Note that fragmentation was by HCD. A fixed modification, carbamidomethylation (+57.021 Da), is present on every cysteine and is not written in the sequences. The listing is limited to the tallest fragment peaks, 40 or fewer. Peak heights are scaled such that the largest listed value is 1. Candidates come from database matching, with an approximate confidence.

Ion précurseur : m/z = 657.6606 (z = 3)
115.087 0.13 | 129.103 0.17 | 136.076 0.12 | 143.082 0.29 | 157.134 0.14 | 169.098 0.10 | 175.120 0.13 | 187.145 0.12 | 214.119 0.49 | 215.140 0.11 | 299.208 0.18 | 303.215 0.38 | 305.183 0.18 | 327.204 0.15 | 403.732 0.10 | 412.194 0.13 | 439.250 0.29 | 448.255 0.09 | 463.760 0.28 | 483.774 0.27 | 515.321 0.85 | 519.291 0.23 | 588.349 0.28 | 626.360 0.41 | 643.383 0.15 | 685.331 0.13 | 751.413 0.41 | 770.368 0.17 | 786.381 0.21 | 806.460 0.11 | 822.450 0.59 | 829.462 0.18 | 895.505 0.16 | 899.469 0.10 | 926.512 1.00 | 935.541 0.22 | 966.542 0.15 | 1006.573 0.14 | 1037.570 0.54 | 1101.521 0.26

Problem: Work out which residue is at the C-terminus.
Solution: Lysine, K.

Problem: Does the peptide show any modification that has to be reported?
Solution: Yes, namely oxidation on M9.

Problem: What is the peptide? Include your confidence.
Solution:
1. AAAIQDEAM(ox)QPWQPLGTK [0.99]

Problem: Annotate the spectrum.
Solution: 305.18 -> y3 | 515.32 -> y5 | 643.38 -> y6 | 829.46 -> y7 | 926.51 -> y8 | 463.76 -> y8(2+) | 143.08 -> b2 | 214.12 -> b3 | 327.20 -> b4 | 770.37 -> b8 | 129.10 -> y1-H2O | 115.09 -> a2 | 299.21 -> a4

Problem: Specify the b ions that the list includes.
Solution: b2, b3, b4 and b8.

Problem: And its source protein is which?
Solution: Galactosylceramide sulfotransferase (GAL3ST1, Q99999), residues 354 to 371.